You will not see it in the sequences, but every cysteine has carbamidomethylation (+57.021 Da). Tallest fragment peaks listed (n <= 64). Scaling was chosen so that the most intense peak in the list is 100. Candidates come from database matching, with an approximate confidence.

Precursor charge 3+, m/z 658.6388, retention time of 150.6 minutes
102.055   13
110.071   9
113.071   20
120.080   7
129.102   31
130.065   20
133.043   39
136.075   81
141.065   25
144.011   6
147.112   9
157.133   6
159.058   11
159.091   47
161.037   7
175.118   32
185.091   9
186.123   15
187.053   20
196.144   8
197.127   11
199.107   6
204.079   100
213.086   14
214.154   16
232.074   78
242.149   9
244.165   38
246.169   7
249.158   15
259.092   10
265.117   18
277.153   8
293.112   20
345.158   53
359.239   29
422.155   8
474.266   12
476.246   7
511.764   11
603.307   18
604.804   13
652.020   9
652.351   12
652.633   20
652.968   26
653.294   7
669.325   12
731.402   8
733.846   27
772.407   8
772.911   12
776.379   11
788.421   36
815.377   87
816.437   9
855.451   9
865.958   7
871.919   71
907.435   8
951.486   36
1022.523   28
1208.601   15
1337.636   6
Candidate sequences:
1) CALYEEWAYGKEDALR - 0.99
Mods: only the fixed ones; Formula: C88H128N22O28S; Monoisotopic mass: 1972.8989 Da; Share of listed intensity explained: 73%; Cleavages seen: 14 of 15; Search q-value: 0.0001; From protein: Alpha-actinin, sarcomeric (Bma-atn-1, A0A4E9FQY1); Position in protein: 431-446; Protein's organism: Brugia malayi; Order taken from the database: A14-L15
Assigned peaks:
m/z 175.118: y1
m/z 359.239: y3
m/z 474.266: y4
m/z 603.307: y5
m/z 731.402: y6
m/z 788.421: y7
m/z 951.486: y8
m/z 476.246: y8++
m/z 1022.523: y9
m/z 511.764: y9++
m/z 1208.601: y10
m/z 604.804: y10++
m/z 1337.636: y11
m/z 669.325: y11++
m/z 733.846: y12++
m/z 815.377: y13++
m/z 871.919: y14++
m/z 907.435: y15++
m/z 232.074: b2
m/z 345.158: b3
m/z 133.043: a1
m/z 204.079: a2
m/z 652.633: precursor-H2O+++
m/z 652.968: precursor-NH3+++
m/z 186.123: GK internal
m/z 249.158: LY-CO internal
m/z 259.092: EE internal
m/z 265.117: YE-CO internal
m/z 277.153: LY internal
m/z 293.112: YE internal
m/z 422.155: YEE internal
m/z 102.055: Imm-E
m/z 136.075: Imm-Y
m/z 159.091: Imm-W

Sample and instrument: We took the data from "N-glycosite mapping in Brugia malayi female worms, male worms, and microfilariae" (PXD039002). Derived from Brugia malayi. Experimental condition: material: whole worms; time: adult male; treatment: PNGase F deglycosylation in 18O water; extract: total tryptic peptides (no enrichment). Proteins were subjected to digestion with trypsin. The measurements were made on Q Exactive.